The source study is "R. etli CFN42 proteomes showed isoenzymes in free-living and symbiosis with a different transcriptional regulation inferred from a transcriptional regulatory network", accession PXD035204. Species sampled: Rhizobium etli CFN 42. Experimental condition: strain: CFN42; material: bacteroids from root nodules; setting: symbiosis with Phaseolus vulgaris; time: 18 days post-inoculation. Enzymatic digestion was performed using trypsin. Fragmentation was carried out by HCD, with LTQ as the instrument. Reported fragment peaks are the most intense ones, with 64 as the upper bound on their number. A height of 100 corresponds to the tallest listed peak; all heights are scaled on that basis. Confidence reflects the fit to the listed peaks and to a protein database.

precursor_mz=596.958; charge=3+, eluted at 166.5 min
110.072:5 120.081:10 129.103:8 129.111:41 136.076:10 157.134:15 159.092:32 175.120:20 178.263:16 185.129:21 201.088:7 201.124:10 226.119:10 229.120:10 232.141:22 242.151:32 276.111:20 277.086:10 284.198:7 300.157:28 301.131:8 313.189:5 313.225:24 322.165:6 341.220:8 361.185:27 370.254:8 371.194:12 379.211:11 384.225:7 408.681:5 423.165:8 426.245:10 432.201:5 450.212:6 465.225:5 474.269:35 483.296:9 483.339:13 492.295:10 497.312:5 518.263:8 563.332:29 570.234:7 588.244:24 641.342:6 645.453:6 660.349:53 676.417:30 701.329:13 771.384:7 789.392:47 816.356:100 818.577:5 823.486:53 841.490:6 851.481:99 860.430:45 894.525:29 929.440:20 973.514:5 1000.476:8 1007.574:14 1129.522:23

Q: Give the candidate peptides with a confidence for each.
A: {"HYESALDIAEWLEGR": "99%"}

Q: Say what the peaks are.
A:
- 175.120: y1
- 232.141: y2
- 361.185: y3
- 474.269: y4
- 660.349: y5
- 789.392: y6
- 860.430: y7
- 973.514: y8
- 301.131: b2
- 588.244: b5
- 701.329: b6
- 816.356: b7
- 408.681: b7(2+)
- 929.440: b8
- 465.225: b8(2+)
- 1000.476: b9
- 1129.522: b10
- 322.165: y5-NH3(2+)
- 771.384: y6-H2O
- 570.234: b5-H2O
- 201.088: internal-AE
- 201.124: internal-LD-CO
- 229.120: internal-LD
- 300.157: internal-ALD
- 110.072: immonium H
- 136.076: immonium Y
- 159.092: immonium W
Probably co-isolated: ALGVPLTAFFR (2+, m/z 596.35): b2 185.129, b3 242.151, b4 341.220, y5 641.342, y7 851.481, y9 1007.574